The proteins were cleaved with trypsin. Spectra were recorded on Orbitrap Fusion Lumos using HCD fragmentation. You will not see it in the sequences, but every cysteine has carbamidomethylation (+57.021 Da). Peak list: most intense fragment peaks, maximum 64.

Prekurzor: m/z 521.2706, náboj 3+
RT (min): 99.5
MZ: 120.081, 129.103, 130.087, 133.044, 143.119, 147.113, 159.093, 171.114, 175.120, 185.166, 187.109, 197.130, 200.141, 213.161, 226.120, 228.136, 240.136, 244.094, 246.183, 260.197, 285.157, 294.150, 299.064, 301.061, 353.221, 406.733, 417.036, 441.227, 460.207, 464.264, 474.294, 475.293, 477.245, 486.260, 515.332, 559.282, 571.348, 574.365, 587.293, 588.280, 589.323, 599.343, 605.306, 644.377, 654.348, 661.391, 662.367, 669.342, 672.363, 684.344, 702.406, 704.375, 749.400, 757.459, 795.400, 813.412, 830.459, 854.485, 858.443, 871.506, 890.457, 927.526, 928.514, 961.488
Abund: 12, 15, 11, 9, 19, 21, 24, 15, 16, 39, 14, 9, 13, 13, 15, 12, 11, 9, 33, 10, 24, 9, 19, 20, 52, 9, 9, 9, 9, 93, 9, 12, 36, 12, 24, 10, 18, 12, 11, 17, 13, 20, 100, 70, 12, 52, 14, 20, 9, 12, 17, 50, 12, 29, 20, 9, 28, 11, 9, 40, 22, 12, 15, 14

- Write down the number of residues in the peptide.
  Residue count: 14.

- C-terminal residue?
  Arginine, i.e. R.

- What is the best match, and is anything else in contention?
  - VITDTAAWVQSQSR [0.99]

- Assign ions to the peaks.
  [(175.120, "y1"), (477.245, "y4"), (605.306, "y5"), (704.375, "y6"), (890.457, "y7"), (961.488, "y8"), (213.161, "b2"), (672.363, "b7"), (858.443, "b8"), (587.293, "y5-H2O"), (588.280, "y5-NH3"), (294.150, "y5-H2O^2"), (654.348, "b7-H2O"), (185.166, "a2"), (159.093, "imm(W)")]